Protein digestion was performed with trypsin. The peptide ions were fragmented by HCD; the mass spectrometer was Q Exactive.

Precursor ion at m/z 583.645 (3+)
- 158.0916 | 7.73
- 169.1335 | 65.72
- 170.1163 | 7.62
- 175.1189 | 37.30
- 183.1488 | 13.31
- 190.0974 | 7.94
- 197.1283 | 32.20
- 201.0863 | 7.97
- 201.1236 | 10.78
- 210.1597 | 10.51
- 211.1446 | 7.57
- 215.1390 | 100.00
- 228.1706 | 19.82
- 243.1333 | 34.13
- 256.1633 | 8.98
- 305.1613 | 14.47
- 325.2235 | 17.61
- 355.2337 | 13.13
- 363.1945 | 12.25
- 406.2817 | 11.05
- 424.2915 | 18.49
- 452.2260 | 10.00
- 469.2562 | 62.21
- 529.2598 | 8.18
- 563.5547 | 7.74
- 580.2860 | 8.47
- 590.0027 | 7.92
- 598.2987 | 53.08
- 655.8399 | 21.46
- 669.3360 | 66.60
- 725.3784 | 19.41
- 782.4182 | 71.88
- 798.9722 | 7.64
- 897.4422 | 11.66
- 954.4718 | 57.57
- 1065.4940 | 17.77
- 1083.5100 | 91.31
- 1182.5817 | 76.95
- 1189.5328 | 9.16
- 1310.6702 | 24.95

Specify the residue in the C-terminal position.
The residue is arginine (R).

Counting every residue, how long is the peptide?
Its length is 15 residues.

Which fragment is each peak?
m/z 175.1189: y1
m/z 469.2562: y3
m/z 598.2987: y4
m/z 669.3360: y5
m/z 782.4182: y6
m/z 897.4422: y7
m/z 954.4718: y8
m/z 1083.5100: y9
m/z 1182.5817: y10
m/z 1310.6702: y11
m/z 655.8399: y11^2
m/z 243.1333: b2
m/z 158.0916: y1-NH3
m/z 305.1613: y2-NH3
m/z 452.2260: y3-NH3
m/z 580.2860: y4-H2O
m/z 1065.4940: y9-H2O
m/z 215.1390: a2
m/z 169.1335: PV-CO internal
m/z 197.1283: PV internal
m/z 201.0863: AE internal
m/z 228.1706: VK internal
m/z 325.2235: PVK internal
m/z 424.2915: PVKV internal

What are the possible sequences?
LEPVKVEGDLAEFFR [99%]

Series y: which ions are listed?
y1, y3, y4, y5, y6, y7, y8, y9, y10 and y11.

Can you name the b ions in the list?
b2.